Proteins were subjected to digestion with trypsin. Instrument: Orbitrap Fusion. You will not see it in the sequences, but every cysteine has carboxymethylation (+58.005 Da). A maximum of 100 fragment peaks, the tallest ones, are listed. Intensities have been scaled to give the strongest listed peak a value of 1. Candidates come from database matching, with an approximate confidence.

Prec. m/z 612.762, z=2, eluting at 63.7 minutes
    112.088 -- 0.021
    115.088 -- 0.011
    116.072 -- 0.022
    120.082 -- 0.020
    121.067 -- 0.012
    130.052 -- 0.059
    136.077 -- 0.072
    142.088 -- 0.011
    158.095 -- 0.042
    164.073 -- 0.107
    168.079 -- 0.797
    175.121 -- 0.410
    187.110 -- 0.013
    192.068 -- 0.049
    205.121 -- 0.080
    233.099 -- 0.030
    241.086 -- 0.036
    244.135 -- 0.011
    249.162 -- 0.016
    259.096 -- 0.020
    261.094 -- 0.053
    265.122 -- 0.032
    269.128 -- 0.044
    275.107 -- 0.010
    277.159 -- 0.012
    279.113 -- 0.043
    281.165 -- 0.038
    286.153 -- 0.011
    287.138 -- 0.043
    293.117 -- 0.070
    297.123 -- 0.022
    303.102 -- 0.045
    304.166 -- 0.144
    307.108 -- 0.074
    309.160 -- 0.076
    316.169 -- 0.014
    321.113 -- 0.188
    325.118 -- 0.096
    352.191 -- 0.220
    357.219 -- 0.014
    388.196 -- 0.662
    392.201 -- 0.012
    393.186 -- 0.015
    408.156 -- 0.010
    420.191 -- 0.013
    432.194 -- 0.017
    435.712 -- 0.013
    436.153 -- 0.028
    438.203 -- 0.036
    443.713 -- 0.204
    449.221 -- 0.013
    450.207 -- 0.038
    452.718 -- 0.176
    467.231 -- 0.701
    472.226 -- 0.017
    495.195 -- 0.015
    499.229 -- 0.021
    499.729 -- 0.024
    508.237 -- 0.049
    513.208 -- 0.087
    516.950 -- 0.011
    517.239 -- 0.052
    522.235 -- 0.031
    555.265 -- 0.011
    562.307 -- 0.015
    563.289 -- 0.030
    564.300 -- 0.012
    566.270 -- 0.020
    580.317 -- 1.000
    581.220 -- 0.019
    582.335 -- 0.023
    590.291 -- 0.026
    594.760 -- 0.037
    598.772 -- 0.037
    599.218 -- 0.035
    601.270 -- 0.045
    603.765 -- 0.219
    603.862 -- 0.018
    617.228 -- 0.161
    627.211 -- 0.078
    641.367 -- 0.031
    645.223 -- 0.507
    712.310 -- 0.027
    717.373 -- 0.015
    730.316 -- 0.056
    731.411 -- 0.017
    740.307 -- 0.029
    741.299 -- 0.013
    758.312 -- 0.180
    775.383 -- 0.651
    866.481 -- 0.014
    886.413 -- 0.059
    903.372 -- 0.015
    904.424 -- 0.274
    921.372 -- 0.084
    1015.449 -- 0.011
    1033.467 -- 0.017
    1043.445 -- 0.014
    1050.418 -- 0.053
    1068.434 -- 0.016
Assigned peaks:
m/z 112.088: Imm-R-NH3
m/z 136.077: Imm-Y
m/z 158.095: y1-NH3
m/z 175.121: y1
m/z 286.153: y2-H2O
m/z 287.138: y2-NH3
m/z 304.166: y2
m/z 449.221: y3-H2O
m/z 450.207: y3-NH3
m/z 467.231: y3
m/z 562.307: y4-H2O
m/z 563.289: y4-NH3
m/z 580.317: y4
m/z 603.765: precursor-H2O 2+
m/z 617.228: a5
m/z 627.211: b5-H2O
m/z 645.223: b5
m/z 730.316: a6
m/z 758.312: b6
m/z 903.372: b7-H2O
m/z 921.372: b7
m/z 1050.418: b8
Best match: [+27.9949]-GEEDWLYER
Match confidence: highly likely
Not ruled out: -
Modified residues: formylation on the N-terminus; Elemental formula: C54H73N13O20; Monoisotopic mass: 1223.5095 Da; Share of listed intensity explained: 42%; Bonds covered: 4 of 8; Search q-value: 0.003; Observed mass: 1223.509 Da